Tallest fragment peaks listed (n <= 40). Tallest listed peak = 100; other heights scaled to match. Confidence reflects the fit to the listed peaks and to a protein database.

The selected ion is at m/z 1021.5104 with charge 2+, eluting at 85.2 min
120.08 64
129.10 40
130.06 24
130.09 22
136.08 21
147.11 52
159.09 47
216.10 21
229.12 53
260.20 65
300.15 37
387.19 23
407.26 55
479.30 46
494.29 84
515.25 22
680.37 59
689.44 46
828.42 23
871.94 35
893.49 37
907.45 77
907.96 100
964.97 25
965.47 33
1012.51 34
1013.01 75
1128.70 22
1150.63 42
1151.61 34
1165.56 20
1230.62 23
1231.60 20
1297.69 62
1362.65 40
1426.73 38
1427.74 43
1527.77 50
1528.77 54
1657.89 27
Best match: IDASQTEFEKNVWSFLK (high, 99%)
Modified residues: none
Precursor mass error: -4.6 ppm
Explained intensity: 83%
Bonds covered: 14 of 16
Protein match: Protein transport protein Sec31A (SEC31A, O94979)
Protein positions: 462-478
Species: Homo sapiens
Precursor neutral mass: 2041.006 Da
Fragment assignments:
  120.08 immonium F
  129.10 y1-H2O
  130.09 y1-NH3
  147.11 y1
  159.09 immonium W
  216.10 internal-SQ
  229.12 b2
  260.20 y2
  300.15 b3
  387.19 b4
  407.26 y3
  494.29 y4
  515.25 b5
  680.37 y5
  828.42 y13(2+)
  871.94 y14(2+)
  893.49 y7
  907.45 y15(2+)
  907.96 y15(2+) isotope
  964.97 y16(2+)
  965.47 y16(2+) isotope
  1012.51 parent-H2O(2+)
  1013.01 parent-NH3(2+)
  1150.63 y9
  1297.69 y10
  1362.65 b12
  1426.73 y11
  1427.74 y11 isotope
  1527.77 y12
  1528.77 y12 isotope

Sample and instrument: Organism: Homo sapiens. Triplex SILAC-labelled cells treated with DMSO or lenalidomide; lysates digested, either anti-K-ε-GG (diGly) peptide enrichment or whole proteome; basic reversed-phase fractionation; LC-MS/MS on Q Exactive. Experimental condition: extract: whole proteome; method: triplex SILAC (light/medium/heavy), basic reversed-phase fractionation, Q Exactive; silac mix: light lenalidomide 1 uM, medium lenalidomide 10 uM, heavy DMSO; fraction: 22. Cleaved with trypsin. Which fragmentation method? HCD.